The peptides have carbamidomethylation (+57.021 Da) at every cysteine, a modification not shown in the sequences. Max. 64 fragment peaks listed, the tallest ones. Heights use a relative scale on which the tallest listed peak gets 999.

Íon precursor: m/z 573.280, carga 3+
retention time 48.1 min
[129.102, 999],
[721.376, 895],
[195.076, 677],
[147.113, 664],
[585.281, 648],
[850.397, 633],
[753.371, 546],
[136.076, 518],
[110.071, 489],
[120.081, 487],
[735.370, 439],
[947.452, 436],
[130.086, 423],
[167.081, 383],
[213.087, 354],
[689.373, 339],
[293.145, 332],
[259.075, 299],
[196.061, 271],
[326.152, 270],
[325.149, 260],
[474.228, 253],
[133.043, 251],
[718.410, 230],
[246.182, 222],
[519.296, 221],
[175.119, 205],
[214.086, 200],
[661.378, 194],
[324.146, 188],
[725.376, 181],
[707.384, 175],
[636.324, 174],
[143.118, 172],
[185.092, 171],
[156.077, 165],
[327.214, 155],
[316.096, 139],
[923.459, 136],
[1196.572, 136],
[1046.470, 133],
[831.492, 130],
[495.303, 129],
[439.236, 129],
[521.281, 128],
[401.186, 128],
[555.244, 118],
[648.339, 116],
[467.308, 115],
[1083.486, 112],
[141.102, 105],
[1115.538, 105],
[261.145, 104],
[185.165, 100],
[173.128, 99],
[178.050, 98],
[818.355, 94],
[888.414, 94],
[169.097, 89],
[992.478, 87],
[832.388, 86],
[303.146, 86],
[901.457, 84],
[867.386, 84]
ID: EM[+15.9949]GIRPAPDSECLVK, 99%
Chemical formula: C71H120N20O25S2; Backbone bonds with an ion: 10 of 14; Observed mass: 1716.818 Da
Assigned peaks: {"y(1)-H2O": 129.102, "y(1)-NH3": 130.086, "immonium C(cam)": 133.043, "PA-CO internal": 141.102, "y(1)": 147.113, "PA internal": 169.097, "b(2)-CH4SO": 213.087, "y(2)": 246.182, "b(2)-H2O": 259.075, "b(5)-H2O++": 293.145, "b(3)-H2O": 316.096, "GIR internal": 327.214, "y(8)++": 474.228, "y(4)": 519.296, "b(5)-H2O": 585.281, "y(11)++": 636.324, "y(5)": 648.339, "b(7)-CH4SO": 707.384, "y(13)++": 721.376, "y(6)": 735.370, "b(7)-H2O": 753.371, "y(7)-H2O": 832.388, "y(7)": 850.397, "y(8)": 947.452, "y(10)": 1115.538}

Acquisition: Cleavage enzyme: trypsin. Measured on Orbitrap Exploris 480 (HCD).